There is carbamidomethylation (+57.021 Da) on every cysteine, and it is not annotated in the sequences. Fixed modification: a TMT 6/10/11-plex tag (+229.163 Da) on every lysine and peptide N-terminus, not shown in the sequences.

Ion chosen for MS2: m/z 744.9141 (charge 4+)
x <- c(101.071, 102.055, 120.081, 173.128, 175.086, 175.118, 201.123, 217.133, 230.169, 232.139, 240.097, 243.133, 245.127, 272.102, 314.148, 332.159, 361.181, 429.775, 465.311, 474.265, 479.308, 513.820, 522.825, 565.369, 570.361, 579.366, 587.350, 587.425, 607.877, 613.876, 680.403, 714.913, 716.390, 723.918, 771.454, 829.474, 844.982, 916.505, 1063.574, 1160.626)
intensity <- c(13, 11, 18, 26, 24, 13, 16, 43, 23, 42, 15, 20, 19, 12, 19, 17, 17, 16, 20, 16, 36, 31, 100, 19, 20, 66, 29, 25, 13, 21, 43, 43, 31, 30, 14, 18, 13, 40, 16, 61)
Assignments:
175.118  y1
232.139  y2
361.181  y3
474.265  y4
587.350  y5
716.390  y6
829.474  y7
916.505  y8
1063.574  y9
1160.626  y10
587.425  b1
429.775  b4 2+
479.308  b5 2+
522.825  b6 2+
579.366  b7 2+
680.403  b8 2+
723.918  b9 2+
844.982  b11 2+
513.820  b6-H2O 2+
570.361  b7-H2O 2+
714.913  b9-H2O 2+
771.454  b10-H2O 2+
173.128  int. SL-CO
201.123  int. SL
217.133  int. PF-CO
243.133  int. LE
245.127  int. PF
314.148  int. PFS-H2O
332.159  int. PFS
101.071  immonium Q
102.055  immonium E
120.081  immonium F
230.169  cleaved tag
Call: KPSSVSLW(ox)SLEQPFSIELIEGR, 0.90
Mods: oxidation on W8 | Precursor error: -3.4 ppm | Intensity explained: 89% | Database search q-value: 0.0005 | Observed mass: 2975.627 Da

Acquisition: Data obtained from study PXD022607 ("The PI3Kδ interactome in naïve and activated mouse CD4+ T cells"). The sample is from Mus musculus. For digestion, trypsin was used. Instrument and fragmentation method: Q Exactive Plus, HCD.